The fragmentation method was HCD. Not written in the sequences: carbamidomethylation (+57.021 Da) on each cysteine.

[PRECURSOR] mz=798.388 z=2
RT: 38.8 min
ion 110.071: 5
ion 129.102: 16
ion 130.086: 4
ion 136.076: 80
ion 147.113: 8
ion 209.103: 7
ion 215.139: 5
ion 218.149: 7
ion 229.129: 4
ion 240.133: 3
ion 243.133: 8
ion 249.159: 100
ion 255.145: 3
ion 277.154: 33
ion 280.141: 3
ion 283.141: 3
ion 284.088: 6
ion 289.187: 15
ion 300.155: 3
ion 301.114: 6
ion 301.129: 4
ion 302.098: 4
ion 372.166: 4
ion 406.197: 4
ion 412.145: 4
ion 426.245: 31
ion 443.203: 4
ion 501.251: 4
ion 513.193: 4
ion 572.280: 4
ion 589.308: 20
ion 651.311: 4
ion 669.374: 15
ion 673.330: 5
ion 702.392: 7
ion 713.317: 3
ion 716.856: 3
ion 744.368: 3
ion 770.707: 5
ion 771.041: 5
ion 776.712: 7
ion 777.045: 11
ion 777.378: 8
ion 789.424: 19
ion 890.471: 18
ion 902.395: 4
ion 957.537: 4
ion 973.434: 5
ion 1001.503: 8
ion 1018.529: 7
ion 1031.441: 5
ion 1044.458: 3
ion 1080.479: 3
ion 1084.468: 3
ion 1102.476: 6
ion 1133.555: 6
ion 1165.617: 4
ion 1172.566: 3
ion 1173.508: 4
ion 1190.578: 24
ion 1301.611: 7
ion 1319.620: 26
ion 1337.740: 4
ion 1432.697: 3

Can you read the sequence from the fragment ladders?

The precursor ion at m/z 798.388 carries charge 2+, so its neutral mass is 1594.761 Da.

Beginning at water plus a proton (19.018), read the y ions from the C-terminus:
y1 147.113: +128.095 = K
y2 218.149: +71.036 = A
y3 289.187: +71.038 = A
y4 426.245: +137.058 = H
y5 589.308: +163.063 = Y
y6 702.392: +113.084 = L/I
y7 789.424: +87.032 = S
y8 890.471: +101.047 = T
y9 1018.529: +128.058 = Q
y10 1133.555: +115.026 = D
y11 1190.578: +57.023 = G
y12 1319.620: +129.042 = E
y13 1432.697: +113.077 = L/I
Delta (MH+ - last y): 163.07 = Y

b ladder, read from the N-terminal end, beginning with a proton (1.007):
b2 277.154: +276.147 = possibly L/I + Y
b3 406.197: +129.043 = E

YLEGDQTSLYHAAK, calculated mass 1594.763 Da, is the peptide that was matched. The masses do not tell L from I, so that choice is not read from the ladders.

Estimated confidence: confident, 99%
Fragment assignments: y1 = 147.11; y2 = 218.15; y3 = 289.19; y4 = 426.25; y5 = 589.31; y6 = 702.39; y7 = 789.42; y8 = 890.47; y9 = 1018.53; y10 = 1133.56; y11 = 1190.58; y12 = 1319.62; y13 = 1432.70; y13++ = 716.86; b2 = 277.15; b3 = 406.20; y1-H2O = 129.10; y1-NH3 = 130.09; y5-NH3 = 572.28; y9-NH3 = 1001.50; y9-NH3++ = 501.25; y11-H2O = 1172.57; y12-H2O = 1301.61; y12-H2O++ = 651.31; a2 = 249.16; int HA = 209.10; int LE-CO = 215.14; int LE = 243.13; int HAA = 280.14; int EGD-H2O = 284.09; int LEG = 300.16; int GDQ = 301.11; int YH = 301.13; int EGD = 302.10; int YHA = 372.17; int YHAA = 443.20; immonium H = 110.07; immonium Y = 136.08